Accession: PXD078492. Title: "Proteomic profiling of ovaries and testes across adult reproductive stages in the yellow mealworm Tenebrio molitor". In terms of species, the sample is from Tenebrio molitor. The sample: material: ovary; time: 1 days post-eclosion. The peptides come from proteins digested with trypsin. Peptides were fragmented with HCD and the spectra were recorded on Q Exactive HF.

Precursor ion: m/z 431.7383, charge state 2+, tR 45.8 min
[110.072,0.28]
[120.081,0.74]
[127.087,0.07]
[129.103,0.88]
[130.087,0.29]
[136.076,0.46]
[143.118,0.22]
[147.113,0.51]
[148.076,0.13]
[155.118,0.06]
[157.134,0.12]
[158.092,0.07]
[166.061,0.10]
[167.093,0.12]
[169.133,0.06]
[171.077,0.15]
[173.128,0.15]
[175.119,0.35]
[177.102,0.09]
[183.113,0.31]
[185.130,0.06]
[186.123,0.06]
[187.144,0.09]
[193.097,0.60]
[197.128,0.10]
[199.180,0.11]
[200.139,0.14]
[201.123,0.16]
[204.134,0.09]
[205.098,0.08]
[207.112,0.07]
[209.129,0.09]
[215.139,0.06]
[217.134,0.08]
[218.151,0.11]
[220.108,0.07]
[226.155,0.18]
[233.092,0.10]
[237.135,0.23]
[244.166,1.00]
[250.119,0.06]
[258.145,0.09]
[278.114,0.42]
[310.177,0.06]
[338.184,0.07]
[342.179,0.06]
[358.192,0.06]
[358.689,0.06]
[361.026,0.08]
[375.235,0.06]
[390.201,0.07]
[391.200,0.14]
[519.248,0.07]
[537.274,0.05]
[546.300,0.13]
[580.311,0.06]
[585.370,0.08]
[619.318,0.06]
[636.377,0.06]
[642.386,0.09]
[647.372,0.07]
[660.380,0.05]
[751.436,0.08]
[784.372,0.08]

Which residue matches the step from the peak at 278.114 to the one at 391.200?
The residue matching the gap of 113.086 is leucine or isoleucine (L/I), residue mass 113.084.

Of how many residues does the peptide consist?
Peptide length = 7 residues.

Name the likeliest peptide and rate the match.
(cam)-YGLIDPK (prob. 90%)

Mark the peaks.
- y1-H2O, 129.10
- y1-NH3, 130.09
- immonium Y, 136.08
- y1, 147.11
- a1, 193.10
- y2-H2O, 226.16
- y2, 244.17
- a2, 250.12
- b2, 278.11
- b3, 391.20
- y5, 585.37
- b5, 619.32
- y6, 642.39

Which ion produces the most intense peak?
The m/z 244.166 peak is y2, meaning the last 2 residues (PK), charge 1+.